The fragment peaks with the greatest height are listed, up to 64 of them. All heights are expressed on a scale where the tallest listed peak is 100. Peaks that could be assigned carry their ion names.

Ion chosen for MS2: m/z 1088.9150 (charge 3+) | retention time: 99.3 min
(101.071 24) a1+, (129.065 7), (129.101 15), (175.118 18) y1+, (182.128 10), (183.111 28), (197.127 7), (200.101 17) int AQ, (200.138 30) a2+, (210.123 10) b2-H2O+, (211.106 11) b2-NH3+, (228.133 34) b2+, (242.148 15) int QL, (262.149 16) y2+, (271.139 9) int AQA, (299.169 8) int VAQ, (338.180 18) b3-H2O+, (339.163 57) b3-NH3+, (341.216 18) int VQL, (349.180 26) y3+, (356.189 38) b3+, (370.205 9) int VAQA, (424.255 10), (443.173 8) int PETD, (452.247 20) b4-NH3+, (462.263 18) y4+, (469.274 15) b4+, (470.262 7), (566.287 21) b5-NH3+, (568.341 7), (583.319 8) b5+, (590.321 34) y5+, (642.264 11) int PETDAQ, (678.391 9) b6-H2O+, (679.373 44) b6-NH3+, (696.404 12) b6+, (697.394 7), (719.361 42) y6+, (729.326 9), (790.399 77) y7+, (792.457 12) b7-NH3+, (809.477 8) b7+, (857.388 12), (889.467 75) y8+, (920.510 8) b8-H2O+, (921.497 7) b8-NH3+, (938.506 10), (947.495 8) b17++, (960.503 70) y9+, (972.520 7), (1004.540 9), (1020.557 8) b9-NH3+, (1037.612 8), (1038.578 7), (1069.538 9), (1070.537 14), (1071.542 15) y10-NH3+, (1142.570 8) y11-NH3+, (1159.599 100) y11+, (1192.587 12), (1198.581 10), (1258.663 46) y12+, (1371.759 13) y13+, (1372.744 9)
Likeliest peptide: QVQLNILEVKSPETDAQLVAQAVAEQLSSR
Probability correct: 0.99
Chemical formula: C140H238N40O49
Calculated mass: 3263.7361 Da
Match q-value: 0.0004
Source protein: Small ribosomal subunit protein uS3 (rpsC, Q9L0D4)
Taxon: Streptomyces coelicolor
Order taken from the database: Q1-V2, E8-Q17, A20-Q21

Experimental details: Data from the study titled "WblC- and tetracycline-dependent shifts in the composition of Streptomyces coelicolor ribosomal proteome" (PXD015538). The specimen is from Streptomyces coelicolor A3(2). Conditions of this sample: strain: A3(2); material: 70S ribosome fraction; genotype: wblC deletion mutant; treatment: tetracycline; dose: 0.25 µg/ml; time: 2 h. The enzyme used for digestion was trypsin. Fragmentation was carried out by HCD, with Q Exactive as the instrument.